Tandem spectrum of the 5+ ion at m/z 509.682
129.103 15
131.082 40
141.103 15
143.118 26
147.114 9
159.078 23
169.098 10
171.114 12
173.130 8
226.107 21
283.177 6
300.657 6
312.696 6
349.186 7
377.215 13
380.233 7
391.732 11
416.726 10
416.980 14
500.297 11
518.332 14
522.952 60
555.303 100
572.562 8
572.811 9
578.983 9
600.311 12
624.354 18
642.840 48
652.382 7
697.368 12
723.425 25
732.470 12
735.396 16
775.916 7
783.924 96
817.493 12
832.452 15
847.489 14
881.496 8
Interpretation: SAVARDPIAPPGKPQNPRVTDTTR (90%)
Formula: C108H182N36O35
Explained intensity: 70%
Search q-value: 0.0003
Protein's organism: Pogona vitticeps
Order taken from the database: S1-A2, V3-D6, G12-K13, P14-D21, T22-R24
Peak labels:
555.303	y15+++
783.924	y14++
522.952	y14+++
642.840	y11++
131.082	a2+
143.118	internal AV-CO
159.078	b2+
735.396	y13++
141.103	internal AP-CO
832.452	y15++
377.215	y3+
697.368	b7+
171.114	internal AV
600.311	b6+
169.098	internal AP
578.983	y16+++
881.496	b9+
380.233	internal PPGK
349.186	b7++
300.657	b6++
283.177	internal PGK

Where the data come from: The study covers Anolis carolinensis and Pogona vitticeps. Sample conditions: material: back skin. The proteins underwent trypsin digestion. Recorded with HCD fragmentation (instrument: Orbitrap Exploris 480).